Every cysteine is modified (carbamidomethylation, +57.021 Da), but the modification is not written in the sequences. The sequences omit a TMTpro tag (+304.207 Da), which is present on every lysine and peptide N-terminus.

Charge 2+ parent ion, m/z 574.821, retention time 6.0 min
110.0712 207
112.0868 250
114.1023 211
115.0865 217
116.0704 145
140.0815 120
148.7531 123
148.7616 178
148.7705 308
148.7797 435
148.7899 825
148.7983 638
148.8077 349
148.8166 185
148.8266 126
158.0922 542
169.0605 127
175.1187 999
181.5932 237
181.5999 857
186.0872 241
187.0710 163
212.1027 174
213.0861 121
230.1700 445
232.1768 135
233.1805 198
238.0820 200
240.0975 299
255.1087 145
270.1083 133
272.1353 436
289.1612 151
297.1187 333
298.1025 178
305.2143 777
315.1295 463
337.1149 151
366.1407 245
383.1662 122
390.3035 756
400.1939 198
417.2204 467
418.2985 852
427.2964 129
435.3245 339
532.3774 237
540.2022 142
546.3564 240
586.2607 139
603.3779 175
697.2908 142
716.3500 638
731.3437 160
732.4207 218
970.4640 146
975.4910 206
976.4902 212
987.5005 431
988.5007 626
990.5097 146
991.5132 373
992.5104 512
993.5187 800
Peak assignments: 112.0868 (imm. R-NH3) | 158.0922 (y1-NH3) | 175.1187 (y1) | 272.1353 (y2-NH3) | 289.1612 (y2) | 297.1187 (internal QGE-H2O) | 305.2143 (whole tag) | 315.1295 (internal QGE) | 390.3035 (a1) | 400.1939 (y3-NH3) | 417.2204 (y3) | 418.2985 (b1) | 546.3564 (b2) | 586.2607 (y5-NH3) | 603.3779 (b3) | 731.3437 (y6) | 732.4207 (b4)
Top hit: IQGEQNR
Confidence in the match: 99%
Calculated monoisotopic mass: 1147.6270 Da
Bonds covered: 6 of 6
Protein: C-type lectin domain family 4 member F (Clec4f, P70194)
Taxon: Mus musculus
Neutral mass: 1147.627 Da
Order not shown by the fragments: none

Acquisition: Taxon: Mus musculus. The sample: material: liver; mixed channels: liver from 8 mouse strains (129S1/SvImJ, A/J, C57BL/6J, CAST/EiJ, NOD/ShiLtJ, NZO/HlLtJ, PWK/PhJ, WSB/EiJ). Protease: trypsin. Which instrument and fragmentation? Orbitrap Eclipse and HCD.